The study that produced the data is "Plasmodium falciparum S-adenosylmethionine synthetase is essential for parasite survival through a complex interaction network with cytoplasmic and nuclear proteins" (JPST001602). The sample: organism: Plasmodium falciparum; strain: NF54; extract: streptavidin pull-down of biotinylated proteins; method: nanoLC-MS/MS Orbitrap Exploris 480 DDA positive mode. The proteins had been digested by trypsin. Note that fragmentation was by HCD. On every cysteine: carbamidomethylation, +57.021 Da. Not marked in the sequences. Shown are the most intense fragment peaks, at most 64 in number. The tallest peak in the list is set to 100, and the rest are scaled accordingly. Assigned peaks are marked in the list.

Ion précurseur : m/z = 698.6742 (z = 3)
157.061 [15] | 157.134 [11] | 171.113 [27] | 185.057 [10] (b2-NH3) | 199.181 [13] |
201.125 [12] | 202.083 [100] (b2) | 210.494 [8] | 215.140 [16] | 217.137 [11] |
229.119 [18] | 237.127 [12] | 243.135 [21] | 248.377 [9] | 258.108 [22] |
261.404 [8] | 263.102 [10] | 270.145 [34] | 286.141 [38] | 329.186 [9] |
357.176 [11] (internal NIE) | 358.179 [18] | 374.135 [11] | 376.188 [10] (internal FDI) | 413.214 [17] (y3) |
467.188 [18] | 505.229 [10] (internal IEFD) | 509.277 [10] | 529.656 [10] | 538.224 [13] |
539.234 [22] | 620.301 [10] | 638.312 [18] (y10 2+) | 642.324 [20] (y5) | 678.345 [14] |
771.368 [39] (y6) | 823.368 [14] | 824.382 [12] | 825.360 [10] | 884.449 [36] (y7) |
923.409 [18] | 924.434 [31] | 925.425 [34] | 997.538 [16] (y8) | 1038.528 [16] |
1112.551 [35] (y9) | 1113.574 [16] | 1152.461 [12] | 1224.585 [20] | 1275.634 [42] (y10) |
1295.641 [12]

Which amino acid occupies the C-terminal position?
Lysine (K)

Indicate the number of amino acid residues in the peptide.
A total of 17 residues.

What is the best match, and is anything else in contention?
SNIEFDIYDIIETQHEK
P(correct): 0.99